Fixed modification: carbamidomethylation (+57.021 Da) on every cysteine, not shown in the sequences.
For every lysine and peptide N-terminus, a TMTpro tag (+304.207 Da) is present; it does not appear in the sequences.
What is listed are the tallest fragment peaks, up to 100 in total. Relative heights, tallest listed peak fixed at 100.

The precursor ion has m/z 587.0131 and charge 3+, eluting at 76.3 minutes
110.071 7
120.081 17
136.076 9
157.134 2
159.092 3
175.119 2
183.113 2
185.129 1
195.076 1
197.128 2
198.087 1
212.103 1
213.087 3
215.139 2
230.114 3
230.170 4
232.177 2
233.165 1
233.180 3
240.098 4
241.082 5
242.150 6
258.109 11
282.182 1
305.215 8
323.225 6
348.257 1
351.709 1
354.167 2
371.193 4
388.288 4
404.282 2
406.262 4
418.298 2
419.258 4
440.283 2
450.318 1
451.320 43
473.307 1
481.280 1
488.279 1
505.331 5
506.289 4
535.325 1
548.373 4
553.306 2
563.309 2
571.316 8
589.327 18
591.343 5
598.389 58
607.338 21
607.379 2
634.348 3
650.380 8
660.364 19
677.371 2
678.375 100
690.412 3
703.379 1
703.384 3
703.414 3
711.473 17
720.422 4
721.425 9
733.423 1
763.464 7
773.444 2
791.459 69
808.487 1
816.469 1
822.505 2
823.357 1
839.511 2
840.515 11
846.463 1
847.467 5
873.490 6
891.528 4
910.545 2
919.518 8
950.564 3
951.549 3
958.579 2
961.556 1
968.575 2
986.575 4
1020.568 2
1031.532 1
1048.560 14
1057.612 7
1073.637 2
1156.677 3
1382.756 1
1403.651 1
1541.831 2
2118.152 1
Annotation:
mz,ion
451.320,y1
598.389,y2
711.473,y3
840.515,y4
968.575,y5
419.258,b1
506.289,b2
607.338,b3
678.375,b4
791.459,b5
919.518,b6
1048.560,b7
822.505,y4-H2O
950.564,y5-H2O
951.549,y5-NH3
488.279,b2-H2O
589.327,b3-H2O
660.364,b4-H2O
773.444,b5-H2O
1031.532,b7-NH3
650.380,a4
763.464,a5
891.528,a6
1020.568,a7
157.134,int AI-CO
185.129,int AI
230.114,int QE-CO
240.098,int QE-H2O
242.150,int IQ
258.109,int QE
371.193,int IQE
120.081,F immonium
305.215,tag ion
Candidate: NSTAIQELFK
Certainty: high
Other candidates: -
Modifications: only the fixed ones | Formula: C67[13C]14H133N15[15N]4O23 | Calculated monoisotopic mass: 1758.0173 Da | Mass error: +0.1 ppm | Share of listed intensity explained: 73% | Cleavages seen: 9 of 9 | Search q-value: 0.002 | Peptide ends: one end was not made by the enzyme | Stretches of unproven order: none

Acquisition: The sample is from Rattus norvegicus. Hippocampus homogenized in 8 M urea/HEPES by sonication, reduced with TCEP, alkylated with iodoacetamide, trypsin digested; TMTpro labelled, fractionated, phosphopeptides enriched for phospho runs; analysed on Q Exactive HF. For digestion, trypsin was used. Measurements were performed with Q Exactive HF as the instrument.